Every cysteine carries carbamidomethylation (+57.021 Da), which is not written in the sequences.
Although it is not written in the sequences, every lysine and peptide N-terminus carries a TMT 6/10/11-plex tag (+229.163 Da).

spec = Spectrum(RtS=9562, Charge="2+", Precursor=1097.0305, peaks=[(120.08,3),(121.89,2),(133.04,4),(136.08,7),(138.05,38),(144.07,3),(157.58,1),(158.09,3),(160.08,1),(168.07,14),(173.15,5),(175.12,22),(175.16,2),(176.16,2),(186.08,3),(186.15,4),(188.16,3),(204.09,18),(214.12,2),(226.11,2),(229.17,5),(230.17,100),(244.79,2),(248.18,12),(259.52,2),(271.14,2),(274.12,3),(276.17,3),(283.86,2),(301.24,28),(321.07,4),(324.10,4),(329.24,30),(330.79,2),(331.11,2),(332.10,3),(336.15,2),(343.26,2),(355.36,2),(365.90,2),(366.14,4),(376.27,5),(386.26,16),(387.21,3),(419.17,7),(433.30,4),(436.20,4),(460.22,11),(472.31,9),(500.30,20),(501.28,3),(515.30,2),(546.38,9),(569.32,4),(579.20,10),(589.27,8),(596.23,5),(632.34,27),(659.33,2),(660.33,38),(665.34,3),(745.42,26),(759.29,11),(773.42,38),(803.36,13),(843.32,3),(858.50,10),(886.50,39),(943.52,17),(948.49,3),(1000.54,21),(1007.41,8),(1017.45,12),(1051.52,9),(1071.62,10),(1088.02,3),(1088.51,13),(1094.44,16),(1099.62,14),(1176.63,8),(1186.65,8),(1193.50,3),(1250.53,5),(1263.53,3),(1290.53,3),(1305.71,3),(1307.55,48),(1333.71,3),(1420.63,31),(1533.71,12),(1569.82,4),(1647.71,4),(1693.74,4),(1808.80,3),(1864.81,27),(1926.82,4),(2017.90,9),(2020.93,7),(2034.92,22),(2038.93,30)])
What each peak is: 120.08 imm F | 133.04 imm C(cam) | 136.08 imm Y | 158.09 y1-NH3 | 175.12 y1 | 214.12 int GGV | 230.17 whole tag | 274.12 int CL | 276.17 y2 | 301.24 a1 | 321.07 int CC | 324.10 int YC | 329.24 b1 | 332.10 int GNC | 336.15 int SFT | 386.26 b2 | 419.17 y3-NH3 | 436.20 y3 | 472.31 a3 | 500.30 b3 | 579.20 y4-NH3 | 596.23 y4 | 632.34 a4 | 660.33 b4 | 745.42 a5 | 759.29 y5 | 773.42 b5 | 843.32 y6-NH3 | 858.50 a6 | 886.50 b6 | 943.52 b7 | 1000.54 b8 | 1007.41 y7 | 1071.62 a9 | 1088.02 precursor-H2O++ | 1088.51 precursor-NH3++ | 1094.44 y8 | 1099.62 b9 | 1186.65 b10 | 1193.50 y9 | 1250.53 y10 | 1290.53 y11-NH3 | 1305.71 a11 | 1307.55 y11 | 1333.71 b11 | 1420.63 y12 | 1533.71 y13 | 1693.74 y14 | 1864.81 y16
Putative IDs:
1) VGNCLIGGVSFTYCCTR (0.99)
PTMs: only the fixed ones; Backbone bonds with an ion: 16 of 16; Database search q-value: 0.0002; Protein match: Defensin alpha 4 (DEFA4, P12838); Location: 79-95; Species: Homo sapiens; Neutral mass: 2192.046 Da; Residues whose order the peaks leave open: none

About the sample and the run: The origin of the sample is Homo sapiens. Sample conditions: material: lung tissue; clinical group: never-smoker lung adenocarcinoma without EGFR or ALK alteration; extract: tryptic peptides, high-pH reversed-phase fraction, global proteome; fraction: 17. The sample was digested using trypsin. The spectra come from Q Exactive, and fragmentation was by HCD.